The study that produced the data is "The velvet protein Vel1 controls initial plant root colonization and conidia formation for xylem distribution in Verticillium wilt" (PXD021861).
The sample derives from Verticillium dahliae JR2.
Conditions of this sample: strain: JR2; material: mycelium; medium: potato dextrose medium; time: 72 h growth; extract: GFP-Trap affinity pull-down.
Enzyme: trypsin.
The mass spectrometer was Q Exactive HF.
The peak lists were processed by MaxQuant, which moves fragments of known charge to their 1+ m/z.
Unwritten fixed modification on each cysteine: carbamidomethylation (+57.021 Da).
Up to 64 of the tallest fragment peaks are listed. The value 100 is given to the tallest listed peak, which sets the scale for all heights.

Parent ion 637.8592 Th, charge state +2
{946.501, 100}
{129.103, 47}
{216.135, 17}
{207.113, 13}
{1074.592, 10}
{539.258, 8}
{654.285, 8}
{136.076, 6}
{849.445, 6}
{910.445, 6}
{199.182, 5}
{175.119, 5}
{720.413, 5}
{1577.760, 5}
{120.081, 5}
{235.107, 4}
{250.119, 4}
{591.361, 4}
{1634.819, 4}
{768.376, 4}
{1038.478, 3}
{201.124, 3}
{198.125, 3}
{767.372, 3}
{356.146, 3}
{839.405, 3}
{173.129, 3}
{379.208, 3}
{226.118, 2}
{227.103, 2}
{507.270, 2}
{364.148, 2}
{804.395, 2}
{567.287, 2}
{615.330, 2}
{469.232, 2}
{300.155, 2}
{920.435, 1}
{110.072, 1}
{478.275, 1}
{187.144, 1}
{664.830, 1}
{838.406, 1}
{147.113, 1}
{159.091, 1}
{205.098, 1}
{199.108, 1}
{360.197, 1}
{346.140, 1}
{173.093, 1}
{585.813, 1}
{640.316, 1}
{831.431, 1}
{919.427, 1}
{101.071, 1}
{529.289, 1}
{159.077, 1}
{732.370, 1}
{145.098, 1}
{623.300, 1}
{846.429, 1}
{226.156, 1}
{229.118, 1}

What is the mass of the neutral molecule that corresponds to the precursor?
Neutral mass = 2 × (m/z − 1.00728) = 1273.704 Da.

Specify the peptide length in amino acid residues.
The peptide is 11 residues long.

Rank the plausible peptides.
LSKPEELVFGR, probability 0.99

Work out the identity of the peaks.
120.08 imm. F, 173.13 a2, 175.12 y1, 198.13 internal-SK-H2O, 199.11 internal-PE-CO, 201.12 b2, 205.10 internal-FG, 216.14 internal-SK, 226.16 internal-KP, 227.10 internal-PE, 356.15 internal-PEE, 379.21 y3, 469.23 internal-PEEL, 478.28 y4, 529.29 y9-NH3^2+, 591.36 y5, 720.41 y6, 831.43 y7-H2O, 849.45 y7, 946.50 y8, 1074.59 y9

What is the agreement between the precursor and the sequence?
We calculate m/z 637.8588, so the error is +0.6 ppm.